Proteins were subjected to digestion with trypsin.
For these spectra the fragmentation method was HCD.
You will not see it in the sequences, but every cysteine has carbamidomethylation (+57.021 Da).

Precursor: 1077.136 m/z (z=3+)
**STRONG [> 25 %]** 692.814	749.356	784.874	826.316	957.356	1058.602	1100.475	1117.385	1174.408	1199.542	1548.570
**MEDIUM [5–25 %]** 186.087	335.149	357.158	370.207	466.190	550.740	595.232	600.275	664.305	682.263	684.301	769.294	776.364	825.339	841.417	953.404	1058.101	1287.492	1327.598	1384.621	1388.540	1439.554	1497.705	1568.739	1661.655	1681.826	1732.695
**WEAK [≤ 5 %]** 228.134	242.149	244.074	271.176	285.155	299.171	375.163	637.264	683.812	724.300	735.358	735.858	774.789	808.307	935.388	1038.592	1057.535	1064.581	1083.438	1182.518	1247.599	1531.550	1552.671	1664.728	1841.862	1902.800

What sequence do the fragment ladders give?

The precursor ion (m/z 1077.136, charge 3+) has a neutral mass of 3228.386 Da.

y ladder from the C-terminus, baseline water + proton = 19.018:
y2 335.149: +316.131 = a gap, perhaps C(+57.02) + R
y3 466.190: +131.041 = M
y4 595.232: +129.042 = E
y5 682.263: +87.031 = S
y6 769.294: +87.031 = S
y7 826.316: +57.022 = G
y8 957.356: +131.040 = M
y9 1117.385: +160.029 = C(+57.02)
y10 1174.408: +57.023 = G
y11 1287.492: +113.084 = L/I
y12 1388.540: +101.048 = T
y13 1548.570: +160.030 = C(+57.02)
y14 1661.655: +113.085 = L/I
y15 1732.695: +71.040 = A
y17 1902.800: +170.105 = a gap, perhaps A + V, or G + L/I
Subtract the last y ion from the whole peptide (MH+): 1326.59 = a gap that this step does not resolve

Here is the b series, read from the N-terminus and starting from a proton (1.007):
b ion 637.264: +636.257 = a gap that this step does not resolve
b ion 724.300: +87.036 = S
b ion 825.339: +101.039 = T
b ion 953.404: +128.065 = Q
b ion 1100.475: +147.071 = F
b ion 1199.542: +99.067 = V
b ion 1327.598: +128.056 = Q
b ion 1384.621: +57.023 = G
b ion 1497.705: +113.084 = L/I
b ion 1568.739: +71.034 = A
b ion 1681.826: +113.087 = L/I
b ion 1841.862: +160.036 = C(+57.02)

The steps fix <636.257>STQFVQGLALCTLGCMGSSEM<316.131>, where a mass stands for residues that they leave open. I and L are not distinguished.

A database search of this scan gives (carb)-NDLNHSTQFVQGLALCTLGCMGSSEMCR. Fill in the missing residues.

- (carb)-NDLNH: calculated 636.262, observed 636.257
- C(cam)R: calculated 316.132, observed 316.131
The whole peptide comes to 3228.388 Da, against 3228.386 measured.

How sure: 0.99
Identified fragments:
ion	m/z
int. QG	186.087
int. LN	228.134
int. GLA	242.149
int. VQG	285.155
int. QGL	299.171
y2	335.149
int. QGLA	370.207
y3	466.190
b9^2	550.740
y4	595.232
b10^2	600.275
b5	637.264
b11^2	664.305
y5	682.263
b12-H2O^2	683.812
b12-NH3^2	684.301
b12^2	692.814
b6	724.300
b13^2	749.356
y6	769.294
y13^2	774.789
b14-NH3^2	776.364
b14^2	784.874
b7	825.339
y7	826.316
b15^2	841.417
b8-H2O	935.388
b8	953.404
y8	957.356
b9-NH3	1083.438
b9	1100.475
y9	1117.385
y10	1174.408
b10-NH3	1182.518
b10	1199.542
y11	1287.492
b11	1327.598
b12	1384.621
y12	1388.540
b13	1497.705
y13-NH3	1531.550
y13	1548.570
b14	1568.739
y14	1661.655
b15	1681.826
y15	1732.695
b16	1841.862
y17	1902.800